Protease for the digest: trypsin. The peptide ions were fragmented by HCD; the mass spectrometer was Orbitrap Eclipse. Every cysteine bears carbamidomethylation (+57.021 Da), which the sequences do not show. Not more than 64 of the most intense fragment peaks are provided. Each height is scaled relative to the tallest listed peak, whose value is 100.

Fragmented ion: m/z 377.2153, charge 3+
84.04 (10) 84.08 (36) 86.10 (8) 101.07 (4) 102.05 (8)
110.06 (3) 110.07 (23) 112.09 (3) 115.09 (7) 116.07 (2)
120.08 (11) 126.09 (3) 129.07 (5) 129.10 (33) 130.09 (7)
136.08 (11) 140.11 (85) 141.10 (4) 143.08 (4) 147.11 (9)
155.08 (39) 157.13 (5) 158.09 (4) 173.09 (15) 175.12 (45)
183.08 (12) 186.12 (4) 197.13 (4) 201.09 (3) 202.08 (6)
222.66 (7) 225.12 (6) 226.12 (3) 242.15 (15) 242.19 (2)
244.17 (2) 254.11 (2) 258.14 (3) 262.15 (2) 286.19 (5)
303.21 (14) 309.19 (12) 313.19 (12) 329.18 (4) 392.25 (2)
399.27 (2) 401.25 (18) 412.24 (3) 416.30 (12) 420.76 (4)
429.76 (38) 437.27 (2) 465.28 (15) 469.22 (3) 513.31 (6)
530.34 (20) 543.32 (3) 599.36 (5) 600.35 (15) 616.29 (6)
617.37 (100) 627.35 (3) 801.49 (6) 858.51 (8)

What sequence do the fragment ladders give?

Precursor record: m/z 377.2153 | charge 3+ | neutral mass 1128.624 Da.

y-ion ladder, read starting at the C-terminus, from H2O plus a proton (19.018):
y1 175.12: +156.10 = R
y2 303.21: +128.09 = K
y3 416.30: +113.09 = L/I
y4 530.34: +114.04 = N
y5 617.37: +87.03 = S
y(n) 801.49: +184.12 = possibly A + L/I (order not shown)
y(n) 858.51: +57.02 = G
From the last y ion to the whole peptide (MH+): 271.12 = possibly D + R (order not shown)

From these steps alone: <gap 271.12>G<gap 184.12>SNLKR. Read L as L or I.

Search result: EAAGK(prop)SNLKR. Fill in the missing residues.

- EAA: calculated 271.117, observed 271.12
- K(prop): calculated 184.121, observed 184.12
Its calculated mass is 1128.625 Da, and the precursor gives 1128.624.

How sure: 90%
Interpreted peaks:
617.37 y5+
175.12 y1+
429.76 y7++
84.08 imm. K-NH3
530.34 y4+
401.25 y6++
600.35 y5-NH3+
465.28 y8++
173.09 a2+
242.15 int(GK(prop))
303.21 y2+
416.30 y3+
183.08 b2-H2O+
309.19 y5++
313.19 int(AGK(prop))
84.04 imm. E-H2O
102.05 a1+
86.10 imm. L/I
858.51 y7+
115.09 int(AA-CO)
202.08 int(SN)
801.49 y6+
513.31 y4-NH3+
129.07 int(AG)
599.36 y5-H2O+
286.19 y2-NH3+
158.09 y1-NH3+
420.76 y7-H2O++
101.07 int(AG-CO)
143.08 int(AA)
329.18 int(GK(prop)S)
112.09 imm. R-NH3
201.09 b2+
242.19 int(LK)
254.11 b3-H2O+
392.25 y6-H2O++
399.27 y3-NH3+